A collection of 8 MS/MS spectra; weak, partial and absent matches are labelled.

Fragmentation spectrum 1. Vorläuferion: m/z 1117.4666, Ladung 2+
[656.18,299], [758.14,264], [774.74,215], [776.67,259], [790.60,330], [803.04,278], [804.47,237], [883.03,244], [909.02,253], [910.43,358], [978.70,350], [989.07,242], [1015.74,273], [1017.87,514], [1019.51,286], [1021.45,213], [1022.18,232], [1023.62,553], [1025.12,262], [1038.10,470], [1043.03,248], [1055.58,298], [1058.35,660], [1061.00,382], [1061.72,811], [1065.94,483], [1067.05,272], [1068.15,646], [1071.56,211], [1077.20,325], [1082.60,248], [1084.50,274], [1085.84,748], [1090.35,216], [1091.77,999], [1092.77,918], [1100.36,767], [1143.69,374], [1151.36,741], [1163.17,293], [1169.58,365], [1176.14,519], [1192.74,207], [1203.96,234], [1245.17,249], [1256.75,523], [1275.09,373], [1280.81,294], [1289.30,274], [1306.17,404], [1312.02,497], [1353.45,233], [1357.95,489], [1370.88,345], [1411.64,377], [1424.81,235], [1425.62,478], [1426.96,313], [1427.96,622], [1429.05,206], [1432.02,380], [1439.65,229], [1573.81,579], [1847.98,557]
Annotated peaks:
mz,ion
1084.50,y8
1256.75,y10 +DG
1573.81,y13 +FGL
First choice: NSWGESFGLDGYFYM(ox)EMGK
Est. probability: 0.50
Could also be: NSWGESFGLDGYFYMEM(ox)GK (confidence 0.40)
Too few site-determining ions to place the modification firmly.

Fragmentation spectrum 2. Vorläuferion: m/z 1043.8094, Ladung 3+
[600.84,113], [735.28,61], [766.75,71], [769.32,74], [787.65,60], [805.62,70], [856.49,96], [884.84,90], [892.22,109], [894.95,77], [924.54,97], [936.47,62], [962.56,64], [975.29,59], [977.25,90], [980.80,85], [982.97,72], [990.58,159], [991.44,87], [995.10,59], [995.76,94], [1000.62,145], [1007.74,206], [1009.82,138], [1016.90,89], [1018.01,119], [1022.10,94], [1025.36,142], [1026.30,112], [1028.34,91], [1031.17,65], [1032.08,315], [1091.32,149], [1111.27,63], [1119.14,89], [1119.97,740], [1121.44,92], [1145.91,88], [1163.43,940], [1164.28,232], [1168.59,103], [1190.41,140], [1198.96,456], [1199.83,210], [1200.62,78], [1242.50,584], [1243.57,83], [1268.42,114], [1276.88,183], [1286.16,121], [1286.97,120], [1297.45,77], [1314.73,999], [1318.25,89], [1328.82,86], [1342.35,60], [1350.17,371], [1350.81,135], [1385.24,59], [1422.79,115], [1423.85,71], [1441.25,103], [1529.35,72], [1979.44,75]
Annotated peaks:
mz,ion
856.49,y15^2
1091.32,y20^2
1119.97,y21^2 +G
1163.43,y22^2 +S
1198.96,y23^2 +A
1242.50,y24^2 +S
1385.24,y28^2
892.22,b11
766.75,b18^2
995.76,b23^2
936.47,y7-18
First choice: ASDSAAGSSASGSDPAVLANASDVSHFGYFQR
Est. probability: 0.85
Could also be: n/a

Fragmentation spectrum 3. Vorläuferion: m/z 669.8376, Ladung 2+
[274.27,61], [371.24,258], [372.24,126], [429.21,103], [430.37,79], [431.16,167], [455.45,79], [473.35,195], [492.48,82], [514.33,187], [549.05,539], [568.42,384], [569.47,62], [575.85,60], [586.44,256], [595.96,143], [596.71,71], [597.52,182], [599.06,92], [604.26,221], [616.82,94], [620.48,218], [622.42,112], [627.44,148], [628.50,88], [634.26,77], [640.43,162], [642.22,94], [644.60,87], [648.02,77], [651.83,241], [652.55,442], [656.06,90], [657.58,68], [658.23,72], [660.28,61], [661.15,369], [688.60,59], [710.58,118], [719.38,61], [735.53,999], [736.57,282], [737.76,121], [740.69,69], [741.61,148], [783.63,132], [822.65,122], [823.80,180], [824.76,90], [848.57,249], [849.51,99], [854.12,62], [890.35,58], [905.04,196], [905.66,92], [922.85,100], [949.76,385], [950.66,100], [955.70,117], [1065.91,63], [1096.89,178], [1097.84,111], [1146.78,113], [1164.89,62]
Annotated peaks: no ion series assigned
First choice: unknown

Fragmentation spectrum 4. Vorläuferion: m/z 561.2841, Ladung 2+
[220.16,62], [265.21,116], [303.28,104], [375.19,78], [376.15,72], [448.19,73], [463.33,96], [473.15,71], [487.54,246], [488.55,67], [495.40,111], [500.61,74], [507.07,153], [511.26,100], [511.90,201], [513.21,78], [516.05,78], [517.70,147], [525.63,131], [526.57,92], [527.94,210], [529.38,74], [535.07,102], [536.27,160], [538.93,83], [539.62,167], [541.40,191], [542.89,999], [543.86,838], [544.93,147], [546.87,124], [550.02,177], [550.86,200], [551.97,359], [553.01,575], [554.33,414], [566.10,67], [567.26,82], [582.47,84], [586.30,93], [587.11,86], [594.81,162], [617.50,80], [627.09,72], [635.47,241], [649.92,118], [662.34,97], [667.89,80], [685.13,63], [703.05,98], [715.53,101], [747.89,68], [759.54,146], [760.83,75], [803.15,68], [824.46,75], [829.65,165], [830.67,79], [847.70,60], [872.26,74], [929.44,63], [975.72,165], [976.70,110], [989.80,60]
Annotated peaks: no ion series assigned
First choice: no peptide assigned

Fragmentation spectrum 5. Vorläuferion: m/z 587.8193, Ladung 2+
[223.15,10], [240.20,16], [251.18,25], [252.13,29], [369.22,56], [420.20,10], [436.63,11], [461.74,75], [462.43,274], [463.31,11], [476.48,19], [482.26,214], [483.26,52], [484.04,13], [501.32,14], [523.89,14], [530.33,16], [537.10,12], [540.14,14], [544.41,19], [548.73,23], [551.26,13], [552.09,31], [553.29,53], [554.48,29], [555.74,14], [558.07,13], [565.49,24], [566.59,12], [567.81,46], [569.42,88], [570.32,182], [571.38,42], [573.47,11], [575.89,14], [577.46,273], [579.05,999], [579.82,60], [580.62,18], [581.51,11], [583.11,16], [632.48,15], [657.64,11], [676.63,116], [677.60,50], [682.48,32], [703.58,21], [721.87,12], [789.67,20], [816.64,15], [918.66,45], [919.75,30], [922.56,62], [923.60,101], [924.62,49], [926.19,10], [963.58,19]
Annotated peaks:
mz,ion
577.46,y5
676.63,y6 +V
918.66,y8 +EL
369.22,b3-17
482.26,b4-17
682.48,b6-17
570.32,a5
579.05,precursor-18^2
483.26,b4-17 M+1
677.60,y6 M+1
919.75,y8 M+1
First choice: QQELVTEVTK
Est. probability: 0.90
Could also be: n/a

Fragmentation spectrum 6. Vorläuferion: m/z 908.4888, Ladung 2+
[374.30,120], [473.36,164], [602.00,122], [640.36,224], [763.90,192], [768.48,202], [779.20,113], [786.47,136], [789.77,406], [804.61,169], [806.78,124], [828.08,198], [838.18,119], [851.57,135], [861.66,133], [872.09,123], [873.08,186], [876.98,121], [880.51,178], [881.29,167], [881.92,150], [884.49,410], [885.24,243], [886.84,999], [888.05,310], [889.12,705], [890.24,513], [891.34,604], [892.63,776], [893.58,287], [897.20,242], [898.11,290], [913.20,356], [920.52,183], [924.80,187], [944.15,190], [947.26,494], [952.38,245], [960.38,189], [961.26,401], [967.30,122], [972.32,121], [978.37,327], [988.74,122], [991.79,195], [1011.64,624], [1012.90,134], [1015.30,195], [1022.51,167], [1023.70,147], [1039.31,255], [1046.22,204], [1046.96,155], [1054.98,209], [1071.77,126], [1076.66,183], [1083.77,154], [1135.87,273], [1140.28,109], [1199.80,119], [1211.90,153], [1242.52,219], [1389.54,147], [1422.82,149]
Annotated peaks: no ion series assigned
First choice: unassigned

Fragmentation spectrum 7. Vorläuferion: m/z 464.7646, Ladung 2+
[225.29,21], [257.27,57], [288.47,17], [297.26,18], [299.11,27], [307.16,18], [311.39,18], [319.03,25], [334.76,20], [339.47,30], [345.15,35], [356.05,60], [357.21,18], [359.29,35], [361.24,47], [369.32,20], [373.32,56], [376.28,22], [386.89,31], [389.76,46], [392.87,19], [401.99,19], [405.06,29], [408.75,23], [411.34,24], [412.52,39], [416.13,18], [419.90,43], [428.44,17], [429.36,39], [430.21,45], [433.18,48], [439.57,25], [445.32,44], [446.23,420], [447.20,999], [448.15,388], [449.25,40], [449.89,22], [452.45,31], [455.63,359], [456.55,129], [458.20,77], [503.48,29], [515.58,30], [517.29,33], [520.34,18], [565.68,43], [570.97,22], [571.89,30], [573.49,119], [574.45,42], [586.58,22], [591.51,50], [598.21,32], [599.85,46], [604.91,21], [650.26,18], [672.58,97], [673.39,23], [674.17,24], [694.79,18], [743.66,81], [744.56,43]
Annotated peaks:
mz,ion
573.49,y5
672.58,y6 +V
743.66,y7 +A
257.27,b3 +ANA
455.63,precursor-18^2
574.45,y5 M+1
673.39,y6 M+1
744.56,y7 M+1
First choice: ANAVDGLLR
Est. probability: 0.55
Could also be: n/a

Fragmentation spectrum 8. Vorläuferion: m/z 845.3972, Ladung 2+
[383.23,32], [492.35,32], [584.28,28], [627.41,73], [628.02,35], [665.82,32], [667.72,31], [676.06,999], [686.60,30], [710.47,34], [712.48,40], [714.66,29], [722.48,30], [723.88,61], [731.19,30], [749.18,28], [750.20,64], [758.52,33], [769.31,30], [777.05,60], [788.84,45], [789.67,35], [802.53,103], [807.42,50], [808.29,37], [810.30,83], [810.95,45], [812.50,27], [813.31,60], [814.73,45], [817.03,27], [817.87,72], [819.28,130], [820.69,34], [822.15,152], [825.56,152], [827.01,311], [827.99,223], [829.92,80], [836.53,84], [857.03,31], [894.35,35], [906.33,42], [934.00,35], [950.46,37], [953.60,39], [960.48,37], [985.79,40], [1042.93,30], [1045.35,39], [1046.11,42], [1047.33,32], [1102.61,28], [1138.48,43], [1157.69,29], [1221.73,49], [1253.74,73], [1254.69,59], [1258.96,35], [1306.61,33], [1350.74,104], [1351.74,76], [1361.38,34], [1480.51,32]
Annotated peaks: no ion series assigned
First choice: no peptide assigned

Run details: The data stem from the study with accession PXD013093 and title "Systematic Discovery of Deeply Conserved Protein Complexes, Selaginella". In terms of species, the sample is from Selaginella moellendorffii. Recorded for this sample: run type: fraction series; material: green tissue; extract: native protein extract, size exclusion chromatography; fraction: SEC fraction 40. For digestion, trypsin was used. The experiment used Orbitrap Fusion Lumos as its mass spectrometer. Expect fragment mass errors of up to 0.5 m/z.